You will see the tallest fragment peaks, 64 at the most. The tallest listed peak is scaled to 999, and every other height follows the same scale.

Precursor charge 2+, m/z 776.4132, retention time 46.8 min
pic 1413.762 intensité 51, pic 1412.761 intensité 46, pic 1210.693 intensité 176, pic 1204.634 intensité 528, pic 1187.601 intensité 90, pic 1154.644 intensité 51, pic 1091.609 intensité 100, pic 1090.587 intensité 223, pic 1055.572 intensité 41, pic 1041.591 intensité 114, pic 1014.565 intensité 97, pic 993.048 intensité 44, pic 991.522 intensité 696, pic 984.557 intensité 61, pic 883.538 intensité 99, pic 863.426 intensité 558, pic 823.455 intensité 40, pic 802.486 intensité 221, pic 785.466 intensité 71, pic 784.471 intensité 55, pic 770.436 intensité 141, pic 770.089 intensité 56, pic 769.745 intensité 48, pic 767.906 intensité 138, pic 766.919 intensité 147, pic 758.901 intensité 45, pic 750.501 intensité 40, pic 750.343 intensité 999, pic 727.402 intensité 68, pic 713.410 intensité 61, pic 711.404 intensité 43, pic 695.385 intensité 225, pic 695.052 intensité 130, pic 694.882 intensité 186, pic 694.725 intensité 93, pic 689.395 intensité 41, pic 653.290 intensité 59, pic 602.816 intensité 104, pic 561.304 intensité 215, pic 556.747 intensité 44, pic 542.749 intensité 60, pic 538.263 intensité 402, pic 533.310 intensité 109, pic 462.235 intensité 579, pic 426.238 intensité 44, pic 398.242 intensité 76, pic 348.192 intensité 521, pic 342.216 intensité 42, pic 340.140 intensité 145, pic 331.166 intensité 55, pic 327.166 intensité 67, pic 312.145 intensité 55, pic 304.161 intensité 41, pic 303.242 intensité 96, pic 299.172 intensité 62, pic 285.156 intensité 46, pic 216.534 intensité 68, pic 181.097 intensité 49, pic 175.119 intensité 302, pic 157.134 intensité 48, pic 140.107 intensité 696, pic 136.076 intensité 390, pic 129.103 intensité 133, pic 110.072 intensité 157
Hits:
1. YK[Propionyl]NVKLPDAYER (prob. 90%)
Modifications: propionylation on K2 | Chemical formula: C71H110N18O21 | Calculated monoisotopic mass: 1550.8093 Da | Precursor error: +1.6 ppm | Share of listed intensity explained: 67% | Backbone bonds with an ion: 10 of 11 | Protein's organism: Homo sapiens | Neutral mass: 1550.812 Da
Matched peaks: 136.076 [immonium Y]; 175.119 [y1]; 299.172 [int(K[Propionyl]N)]; 304.161 [y2]; 331.166 [b2-NH3]; 342.216 [int(NVK)]; 348.192 [b2]; 398.242 [int(K[Propionyl]NV)]; 462.235 [b3]; 533.310 [a4]; 538.263 [y4]; 561.304 [b4]; 602.816 [y10++]; 653.290 [y5]; 689.395 [b5]; 694.882 [y11++]; 695.385 [y11++ isotope]; 750.343 [y6]; 767.906 [precursor-NH3++]; 784.471 [b6-H2O]; 802.486 [b6]; 863.426 [y7]; 991.522 [y8]; 1014.565 [b8]; 1090.587 [y9]; 1187.601 [y10-NH3]; 1204.634 [y10]

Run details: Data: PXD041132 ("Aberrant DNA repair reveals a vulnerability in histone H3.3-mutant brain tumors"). The sample was obtained from Homo sapiens. Conditions of this sample: strain: U2OS; material: cells (histone gel bands from total extract). The sample was digested using trypsin. Measured on Q Exactive HF (HCD).